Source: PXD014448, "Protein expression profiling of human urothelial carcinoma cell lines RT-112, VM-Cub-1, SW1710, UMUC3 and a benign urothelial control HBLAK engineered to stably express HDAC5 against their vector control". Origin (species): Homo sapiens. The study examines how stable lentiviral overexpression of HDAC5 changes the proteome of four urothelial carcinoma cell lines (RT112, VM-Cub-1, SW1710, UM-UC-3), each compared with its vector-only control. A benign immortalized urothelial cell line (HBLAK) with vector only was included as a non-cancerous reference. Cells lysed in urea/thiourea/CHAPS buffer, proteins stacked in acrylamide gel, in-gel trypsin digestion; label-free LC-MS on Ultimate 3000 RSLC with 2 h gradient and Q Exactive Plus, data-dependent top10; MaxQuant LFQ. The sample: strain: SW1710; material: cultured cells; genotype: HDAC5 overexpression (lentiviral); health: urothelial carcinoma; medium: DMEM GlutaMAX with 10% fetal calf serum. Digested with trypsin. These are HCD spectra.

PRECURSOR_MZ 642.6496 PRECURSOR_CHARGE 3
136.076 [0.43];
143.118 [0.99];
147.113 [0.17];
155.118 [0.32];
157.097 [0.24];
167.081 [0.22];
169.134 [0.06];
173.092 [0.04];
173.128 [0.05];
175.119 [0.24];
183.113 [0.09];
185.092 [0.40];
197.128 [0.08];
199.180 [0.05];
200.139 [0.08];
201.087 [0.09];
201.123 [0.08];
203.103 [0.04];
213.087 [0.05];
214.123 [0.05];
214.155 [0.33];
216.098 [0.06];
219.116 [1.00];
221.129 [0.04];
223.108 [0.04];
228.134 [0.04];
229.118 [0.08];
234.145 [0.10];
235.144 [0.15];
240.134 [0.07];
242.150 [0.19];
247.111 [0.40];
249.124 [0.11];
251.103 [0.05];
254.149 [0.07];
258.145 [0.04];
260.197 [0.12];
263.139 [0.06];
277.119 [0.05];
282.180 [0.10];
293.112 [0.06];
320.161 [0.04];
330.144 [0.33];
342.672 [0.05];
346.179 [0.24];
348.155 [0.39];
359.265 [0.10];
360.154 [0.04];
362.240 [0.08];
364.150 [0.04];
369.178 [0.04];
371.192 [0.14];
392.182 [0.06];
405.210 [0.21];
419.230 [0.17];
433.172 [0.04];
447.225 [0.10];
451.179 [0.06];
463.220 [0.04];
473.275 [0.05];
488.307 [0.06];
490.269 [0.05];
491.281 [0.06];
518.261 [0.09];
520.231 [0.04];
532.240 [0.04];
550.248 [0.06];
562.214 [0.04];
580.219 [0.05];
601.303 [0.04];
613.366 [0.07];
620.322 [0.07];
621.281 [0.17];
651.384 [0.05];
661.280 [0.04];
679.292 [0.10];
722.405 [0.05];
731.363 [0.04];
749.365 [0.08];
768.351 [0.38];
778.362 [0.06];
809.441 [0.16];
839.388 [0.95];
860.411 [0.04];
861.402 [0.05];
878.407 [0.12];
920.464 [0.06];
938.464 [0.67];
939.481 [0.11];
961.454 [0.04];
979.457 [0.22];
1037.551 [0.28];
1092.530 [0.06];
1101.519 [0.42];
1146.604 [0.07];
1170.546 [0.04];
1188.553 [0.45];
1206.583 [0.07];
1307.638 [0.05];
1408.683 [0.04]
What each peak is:
147.113 → y1
234.145 → y2
362.240 → y3
491.281 → y4
620.322 → y5
749.365 → y6
878.407 → y7
979.457 → y8
1092.530 → y9
1206.583 → y10
1307.638 → y11
1408.683 → y12
242.150 → b2
371.192 → b3
518.261 → b4
473.275 → y4-H2O
731.363 → y6-H2O
961.454 → y8-H2O
601.303 → b5-H2O
143.118 → a1
214.155 → a2
490.269 → a4
330.144 → internal AEF-H2O
348.155 → internal AEF
Matches:
- (cam)-IAEFTTNLTEEEEKSK - 70%